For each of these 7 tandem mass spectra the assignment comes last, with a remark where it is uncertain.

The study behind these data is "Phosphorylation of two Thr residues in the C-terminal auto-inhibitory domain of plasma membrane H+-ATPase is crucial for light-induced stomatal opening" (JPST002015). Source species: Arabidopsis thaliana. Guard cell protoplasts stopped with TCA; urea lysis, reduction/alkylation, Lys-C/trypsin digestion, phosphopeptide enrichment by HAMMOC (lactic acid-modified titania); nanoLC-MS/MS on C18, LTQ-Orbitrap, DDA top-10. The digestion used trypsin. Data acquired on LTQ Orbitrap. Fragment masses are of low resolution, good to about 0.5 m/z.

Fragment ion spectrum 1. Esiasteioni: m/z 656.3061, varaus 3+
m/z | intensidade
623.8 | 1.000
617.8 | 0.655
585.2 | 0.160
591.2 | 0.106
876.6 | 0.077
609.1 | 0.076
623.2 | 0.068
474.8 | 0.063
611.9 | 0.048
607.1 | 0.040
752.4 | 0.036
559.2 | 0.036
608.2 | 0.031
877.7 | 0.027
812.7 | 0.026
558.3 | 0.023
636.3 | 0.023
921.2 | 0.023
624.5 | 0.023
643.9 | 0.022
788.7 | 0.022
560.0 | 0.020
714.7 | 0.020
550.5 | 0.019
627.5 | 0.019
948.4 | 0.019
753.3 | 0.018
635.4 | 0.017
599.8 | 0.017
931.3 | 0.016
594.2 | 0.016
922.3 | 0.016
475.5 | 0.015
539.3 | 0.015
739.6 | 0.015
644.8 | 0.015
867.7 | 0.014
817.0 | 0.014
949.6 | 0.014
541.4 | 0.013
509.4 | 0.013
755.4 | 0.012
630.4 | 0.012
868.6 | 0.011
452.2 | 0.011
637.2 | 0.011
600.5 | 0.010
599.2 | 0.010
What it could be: {"RLSALS[Phospho]GSS[Phospho]PVVNFGTSK": 0.55, "RLS[Phospho]ALSGSS[Phospho]PVVNFGTSK": 0.25, "RLSALSGS[Phospho]S[Phospho]PVVNFGTSK": 0.10}
The fragments leave the site open.
Precursor neutral mass: 1965.896 Da
Annotated peaks (best match): y7 752.4, y9++ 474.8, y10++ 558.3, y6-NH3 636.3, b12-H3PO4++ 609.1, prec-H3PO4+++ 623.8, y6-NH3 M+1 637.2, y7 M+1 753.3

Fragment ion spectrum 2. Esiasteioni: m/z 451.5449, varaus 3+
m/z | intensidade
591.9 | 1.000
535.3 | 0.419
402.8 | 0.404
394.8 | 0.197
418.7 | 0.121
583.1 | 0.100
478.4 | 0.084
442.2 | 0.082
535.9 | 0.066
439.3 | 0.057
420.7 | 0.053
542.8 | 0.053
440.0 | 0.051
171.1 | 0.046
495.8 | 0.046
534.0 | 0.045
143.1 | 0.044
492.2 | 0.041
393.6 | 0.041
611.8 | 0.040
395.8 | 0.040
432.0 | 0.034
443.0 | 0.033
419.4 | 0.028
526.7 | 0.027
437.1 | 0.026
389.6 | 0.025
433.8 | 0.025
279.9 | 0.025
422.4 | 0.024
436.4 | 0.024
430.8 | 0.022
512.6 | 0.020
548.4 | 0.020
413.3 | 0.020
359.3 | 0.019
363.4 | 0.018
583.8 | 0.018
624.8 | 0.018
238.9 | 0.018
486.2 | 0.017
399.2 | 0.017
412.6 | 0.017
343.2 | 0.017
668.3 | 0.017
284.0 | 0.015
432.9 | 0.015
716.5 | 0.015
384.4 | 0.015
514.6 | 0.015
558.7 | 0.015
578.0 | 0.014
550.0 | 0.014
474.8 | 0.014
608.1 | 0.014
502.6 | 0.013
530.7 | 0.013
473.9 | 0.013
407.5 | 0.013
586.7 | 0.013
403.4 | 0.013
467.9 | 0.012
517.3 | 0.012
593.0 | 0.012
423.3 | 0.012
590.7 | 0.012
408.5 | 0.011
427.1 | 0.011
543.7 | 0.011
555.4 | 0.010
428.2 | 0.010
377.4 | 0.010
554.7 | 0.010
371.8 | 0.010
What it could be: {"TPSLLSS[Phospho]PGNSGR": 0.45, "TPSLLS[Phospho]SPGNSGR": 0.35}
The fragments leave the site open.
Precursor neutral mass: 1351.613 Da
Annotated peaks (best match): a2 171.1

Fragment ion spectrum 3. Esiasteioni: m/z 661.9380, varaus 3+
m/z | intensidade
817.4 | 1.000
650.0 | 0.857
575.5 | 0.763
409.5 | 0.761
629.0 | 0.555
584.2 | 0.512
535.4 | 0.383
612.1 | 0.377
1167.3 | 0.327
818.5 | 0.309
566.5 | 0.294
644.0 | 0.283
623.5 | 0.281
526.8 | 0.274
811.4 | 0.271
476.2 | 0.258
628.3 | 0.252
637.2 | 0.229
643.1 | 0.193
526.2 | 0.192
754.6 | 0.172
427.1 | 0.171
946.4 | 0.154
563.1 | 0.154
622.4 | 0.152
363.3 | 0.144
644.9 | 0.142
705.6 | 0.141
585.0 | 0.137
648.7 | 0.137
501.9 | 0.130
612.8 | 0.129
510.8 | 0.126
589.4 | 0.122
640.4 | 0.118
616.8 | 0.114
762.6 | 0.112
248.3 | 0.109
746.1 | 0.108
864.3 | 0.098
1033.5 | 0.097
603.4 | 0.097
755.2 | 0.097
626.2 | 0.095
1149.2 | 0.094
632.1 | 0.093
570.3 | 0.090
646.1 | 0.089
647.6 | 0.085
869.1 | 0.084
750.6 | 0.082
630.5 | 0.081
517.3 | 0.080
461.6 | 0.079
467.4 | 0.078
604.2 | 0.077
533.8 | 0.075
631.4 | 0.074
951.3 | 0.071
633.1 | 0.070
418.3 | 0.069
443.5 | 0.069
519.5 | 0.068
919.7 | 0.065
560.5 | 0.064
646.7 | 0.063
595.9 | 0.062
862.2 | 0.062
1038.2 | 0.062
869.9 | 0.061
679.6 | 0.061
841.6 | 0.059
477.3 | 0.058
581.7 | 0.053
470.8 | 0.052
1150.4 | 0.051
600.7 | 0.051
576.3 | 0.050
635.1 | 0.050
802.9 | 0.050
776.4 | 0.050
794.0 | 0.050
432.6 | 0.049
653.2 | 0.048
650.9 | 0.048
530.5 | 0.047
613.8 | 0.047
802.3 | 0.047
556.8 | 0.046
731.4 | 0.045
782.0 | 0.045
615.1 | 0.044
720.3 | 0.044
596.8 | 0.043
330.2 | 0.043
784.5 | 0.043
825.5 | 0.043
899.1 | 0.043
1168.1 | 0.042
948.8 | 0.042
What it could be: {"AS[Phospho]HGSDDNSSEPMIIDTK": 0.75, "ASHGS[Phospho]DDNSSEPMIIDTK": 0.20}
The fragments leave the site open.
Precursor neutral mass: 1982.792 Da
Annotated peaks (best match): y2 248.3, y3 363.3, y5 589.4, y6 720.3, y7 817.4, y7++ 409.5, y8 946.4, y9 1033.5, y9++ 517.3, y14++ 776.4, b6 635.1, b8 864.3, b9 951.3, b10 1038.2, b11 1167.3, b11++ 584.2, b14++ 755.2, b15++ 811.4, b16++ 869.1, b9-H3PO4++ 427.1, b10-H3PO4++ 470.8, b10-H2O++ 510.8, b11-H3PO4++ 535.4, b15-H3PO4++ 762.6, y4 or b9++ 476.2, prec-H3PO4+++ 629.0, y7 M+1 818.5

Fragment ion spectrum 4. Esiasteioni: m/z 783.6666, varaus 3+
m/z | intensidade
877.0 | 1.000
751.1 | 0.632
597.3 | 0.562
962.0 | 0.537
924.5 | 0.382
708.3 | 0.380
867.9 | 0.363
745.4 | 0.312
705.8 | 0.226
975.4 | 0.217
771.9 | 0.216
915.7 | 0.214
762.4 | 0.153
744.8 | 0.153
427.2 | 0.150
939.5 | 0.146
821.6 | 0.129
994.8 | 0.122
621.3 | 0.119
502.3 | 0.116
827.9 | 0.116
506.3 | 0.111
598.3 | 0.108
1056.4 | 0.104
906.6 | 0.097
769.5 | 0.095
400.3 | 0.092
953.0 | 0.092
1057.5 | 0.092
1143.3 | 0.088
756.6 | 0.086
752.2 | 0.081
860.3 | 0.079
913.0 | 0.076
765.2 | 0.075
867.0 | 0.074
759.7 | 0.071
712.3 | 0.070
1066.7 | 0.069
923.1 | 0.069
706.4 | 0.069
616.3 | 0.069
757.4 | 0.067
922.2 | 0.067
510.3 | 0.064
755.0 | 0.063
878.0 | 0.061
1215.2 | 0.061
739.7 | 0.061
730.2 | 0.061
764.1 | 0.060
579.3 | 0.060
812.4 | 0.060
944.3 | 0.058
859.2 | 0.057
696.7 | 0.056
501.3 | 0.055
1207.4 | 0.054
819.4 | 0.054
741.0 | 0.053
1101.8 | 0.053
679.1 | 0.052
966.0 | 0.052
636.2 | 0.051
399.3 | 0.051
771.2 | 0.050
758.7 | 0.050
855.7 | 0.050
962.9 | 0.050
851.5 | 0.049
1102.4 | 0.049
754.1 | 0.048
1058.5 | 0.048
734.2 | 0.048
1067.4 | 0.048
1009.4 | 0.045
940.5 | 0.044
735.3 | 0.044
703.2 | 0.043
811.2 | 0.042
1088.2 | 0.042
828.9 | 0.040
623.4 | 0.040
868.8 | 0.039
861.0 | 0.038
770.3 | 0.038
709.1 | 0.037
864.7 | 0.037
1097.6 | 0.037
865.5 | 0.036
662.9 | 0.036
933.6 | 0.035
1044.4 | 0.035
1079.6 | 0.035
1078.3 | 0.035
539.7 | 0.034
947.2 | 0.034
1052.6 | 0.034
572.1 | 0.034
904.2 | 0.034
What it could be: {"TDPIGLDNLS[Phospho]M[Oxidation]SDGESDPVYK": 0.50, "TDPIGLDNLSM[Oxidation]S[Phospho]DGESDPVYK": 0.50}
The fragments leave the site open.
Precursor neutral mass: 2347.978 Da
Annotated peaks (best match): y4 506.3, y5 621.3, y6 708.3, y9 1009.4, y12++ 705.8, y13++ 762.4, y15++ 877.0, y17++ 962.0, b4 427.2, b6 597.3, b7 712.3, b9 939.5, b14++ 756.6, b15++ 821.6, y15-H3PO4++ 827.9, y15-H2O++ 867.9, y16-H2O++ 924.5, y17-H2O++ 953.0, b6-H2O 579.3, prec-H3PO4+++ 751.1, b6 M+1 598.3, y6 M+1 709.1, b9 M+1 940.5

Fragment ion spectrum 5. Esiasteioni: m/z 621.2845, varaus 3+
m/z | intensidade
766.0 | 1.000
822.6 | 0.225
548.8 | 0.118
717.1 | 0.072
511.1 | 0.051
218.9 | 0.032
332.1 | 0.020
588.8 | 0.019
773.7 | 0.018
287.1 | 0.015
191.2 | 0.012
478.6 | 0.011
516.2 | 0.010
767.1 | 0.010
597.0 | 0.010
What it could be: {"SMIPQNLGSFKEES[Phospho]SK": 0.30, "SMIPQNLGSFKEESS[Phospho]K": 0.30, "SMIPQNLGS[Phospho]FKEESSK": 0.25}
The fragments leave the site open.
Precursor neutral mass: 1860.832 Da
Annotated peaks (best match): y14++ 822.6, y14+++ 548.8, b2 218.9, y13-H3PO4++ 717.1, y13++ or b14-H3PO4++ 766.0

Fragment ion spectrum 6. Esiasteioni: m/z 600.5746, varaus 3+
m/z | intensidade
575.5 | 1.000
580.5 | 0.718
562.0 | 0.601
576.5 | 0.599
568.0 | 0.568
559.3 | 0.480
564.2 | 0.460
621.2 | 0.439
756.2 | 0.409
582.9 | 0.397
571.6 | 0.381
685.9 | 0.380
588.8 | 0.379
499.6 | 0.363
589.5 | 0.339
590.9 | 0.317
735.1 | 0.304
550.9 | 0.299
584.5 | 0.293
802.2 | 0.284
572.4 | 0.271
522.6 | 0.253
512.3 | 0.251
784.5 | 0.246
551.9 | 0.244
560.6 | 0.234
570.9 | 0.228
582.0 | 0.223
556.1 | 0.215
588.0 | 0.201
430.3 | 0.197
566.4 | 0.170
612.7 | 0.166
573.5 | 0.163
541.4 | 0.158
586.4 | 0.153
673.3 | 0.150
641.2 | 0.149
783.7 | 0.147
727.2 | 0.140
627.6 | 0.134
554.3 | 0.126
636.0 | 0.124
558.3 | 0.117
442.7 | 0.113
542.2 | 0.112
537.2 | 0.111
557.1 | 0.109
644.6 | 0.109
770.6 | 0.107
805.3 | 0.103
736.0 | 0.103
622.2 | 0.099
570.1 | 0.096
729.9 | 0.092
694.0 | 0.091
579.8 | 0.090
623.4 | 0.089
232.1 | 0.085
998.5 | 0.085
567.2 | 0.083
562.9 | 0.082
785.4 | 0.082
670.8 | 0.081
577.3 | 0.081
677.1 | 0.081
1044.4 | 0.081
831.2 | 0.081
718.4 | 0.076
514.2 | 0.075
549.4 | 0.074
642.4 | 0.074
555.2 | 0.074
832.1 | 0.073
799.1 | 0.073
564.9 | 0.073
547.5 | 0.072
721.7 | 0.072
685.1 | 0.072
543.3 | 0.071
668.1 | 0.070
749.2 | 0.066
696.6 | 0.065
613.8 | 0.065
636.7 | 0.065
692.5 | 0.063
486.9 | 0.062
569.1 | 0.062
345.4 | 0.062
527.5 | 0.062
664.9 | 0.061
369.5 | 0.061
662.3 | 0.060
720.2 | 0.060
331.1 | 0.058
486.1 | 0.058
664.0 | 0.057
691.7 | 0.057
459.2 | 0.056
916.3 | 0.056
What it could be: {"SQDVENENQDES[Phospho]LGR": 0.99}
Chemical formula: C66H107N22O35P; Monoisotopic mass: 1798.7007 Da; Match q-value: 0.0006; Precursor neutral mass: 1798.702 Da; Order not fixed by the main ion series: S1-D3, G14-R15
Annotated peaks: y2 232.1, y3 345.4, y4 512.3, y5 641.2, y6 756.2, y7++ 442.7, y8 998.5, y8++ 499.6, y9++ 564.2, y10++ 621.2, y11++ 685.9, y12++ 735.1, b3 331.1, b4 430.3, b5 559.3, b6 673.3, b7 802.2, b8 916.3, b9 1044.4, b9++ 522.6, b10++ 580.5, prec-H3PO4+++ 568.0

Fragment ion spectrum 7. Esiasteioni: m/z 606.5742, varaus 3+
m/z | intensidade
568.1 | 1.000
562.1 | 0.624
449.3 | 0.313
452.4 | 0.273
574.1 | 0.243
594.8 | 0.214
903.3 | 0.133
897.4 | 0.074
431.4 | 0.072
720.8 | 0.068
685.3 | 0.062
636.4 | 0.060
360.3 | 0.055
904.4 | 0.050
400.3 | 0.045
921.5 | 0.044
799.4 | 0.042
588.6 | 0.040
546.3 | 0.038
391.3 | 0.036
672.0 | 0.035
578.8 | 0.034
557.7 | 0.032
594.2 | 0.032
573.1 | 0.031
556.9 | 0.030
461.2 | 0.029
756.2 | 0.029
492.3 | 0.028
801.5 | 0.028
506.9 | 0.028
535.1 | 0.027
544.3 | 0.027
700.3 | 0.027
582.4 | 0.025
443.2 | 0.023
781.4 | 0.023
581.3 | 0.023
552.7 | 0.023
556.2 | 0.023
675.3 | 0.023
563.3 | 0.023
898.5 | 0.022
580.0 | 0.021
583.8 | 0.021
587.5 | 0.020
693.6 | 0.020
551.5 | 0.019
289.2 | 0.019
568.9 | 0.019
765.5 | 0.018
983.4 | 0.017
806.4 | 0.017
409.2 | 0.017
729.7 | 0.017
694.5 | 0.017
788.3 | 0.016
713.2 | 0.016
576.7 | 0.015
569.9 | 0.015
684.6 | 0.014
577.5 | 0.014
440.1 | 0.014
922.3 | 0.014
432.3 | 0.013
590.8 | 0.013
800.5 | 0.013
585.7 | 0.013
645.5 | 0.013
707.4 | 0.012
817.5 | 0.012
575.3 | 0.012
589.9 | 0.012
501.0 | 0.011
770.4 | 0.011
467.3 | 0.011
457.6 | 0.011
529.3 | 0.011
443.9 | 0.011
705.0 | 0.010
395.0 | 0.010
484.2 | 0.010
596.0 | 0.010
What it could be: {"ESSDHHLDPSS[Phospho]DAAGGR": 0.50, "ESSDHHLDPS[Phospho]SDAAGGR": 0.45}
The fragments leave the site open.
Precursor neutral mass: 1816.701 Da
Annotated peaks (best match): y4 360.3, y5 431.4, y6 546.3, y9 897.4, y9++ 449.3, y10++ 506.9, y13++ 700.3, y15++ 801.5, b8 921.5, y9-H3PO4 799.4, y9-H3PO4++ 400.3, b6-H2O 675.3, b8-H2O 903.3, b8-H2O++ 452.4, prec-H3PO4+++ 574.1, y5 M+1 432.3, y9 M+1 898.5, b8-H2O M+1 904.4, b8 M+1 922.3